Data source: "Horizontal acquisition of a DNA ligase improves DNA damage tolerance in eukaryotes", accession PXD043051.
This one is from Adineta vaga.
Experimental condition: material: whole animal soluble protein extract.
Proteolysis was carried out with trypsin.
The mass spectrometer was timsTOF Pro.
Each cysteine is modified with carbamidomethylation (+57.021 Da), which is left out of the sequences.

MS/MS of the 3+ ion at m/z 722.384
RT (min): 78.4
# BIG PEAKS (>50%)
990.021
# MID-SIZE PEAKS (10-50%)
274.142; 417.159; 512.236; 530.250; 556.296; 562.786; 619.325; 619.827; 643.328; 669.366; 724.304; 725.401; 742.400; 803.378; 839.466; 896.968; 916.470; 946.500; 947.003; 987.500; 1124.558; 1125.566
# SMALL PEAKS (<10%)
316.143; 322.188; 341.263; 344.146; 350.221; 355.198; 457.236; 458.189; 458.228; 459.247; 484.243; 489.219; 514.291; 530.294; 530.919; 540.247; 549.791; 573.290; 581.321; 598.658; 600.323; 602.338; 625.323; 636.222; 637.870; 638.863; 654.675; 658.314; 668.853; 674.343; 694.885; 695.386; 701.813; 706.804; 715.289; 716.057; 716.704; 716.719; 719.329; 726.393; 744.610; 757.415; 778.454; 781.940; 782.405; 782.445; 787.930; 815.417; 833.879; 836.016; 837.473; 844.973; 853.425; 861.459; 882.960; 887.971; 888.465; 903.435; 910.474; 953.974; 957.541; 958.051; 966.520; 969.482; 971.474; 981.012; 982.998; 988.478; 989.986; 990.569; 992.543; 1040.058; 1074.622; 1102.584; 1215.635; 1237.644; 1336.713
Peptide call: SVSVDDLLVLHALETNHFR
Confidence in the match: 99%
Modified residues: none
Molecular formula: C96H153N27O30
Share of listed intensity explained: 51%
Cleavages seen: 16 of 18
Residues whose order the peaks leave open: S1-V2, F18-R19
Peak identities:
| m/z | ion |
|---|---|
| 322.188 | y2 |
| 459.247 | y3 |
| 573.290 | y4 |
| 674.343 | y5 |
| 803.378 | y6 |
| 916.470 | y7 |
| 987.500 | y8 |
| 1124.558 | y9 |
| 562.786 | y9++ |
| 1237.644 | y10 |
| 619.325 | y10++ |
| 1336.713 | y11 |
| 668.853 | y11++ |
| 725.401 | y12++ |
| 781.940 | y13++ |
| 839.466 | y14++ |
| 896.968 | y15++ |
| 946.500 | y16++ |
| 990.021 | y17++ |
| 274.142 | b3 |
| 969.482 | y8-H2O |
| 887.971 | y15-H2O++ |
| 888.465 | y15-NH3++ |
| 981.012 | y17-H2O++ |
| 355.198 | b4-H2O |
| 910.474 | b9-H2O |
| 787.930 | b15-H2O++ |
| 716.704 | prec-NH3+++ |
| 344.146 | DDL internal |
| 350.221 | VLH internal |
| 417.159 | SVDD internal |
| 458.228 | LETN internal |
| 619.827 | y10++ 13C |
| 1125.566 | y9 13C |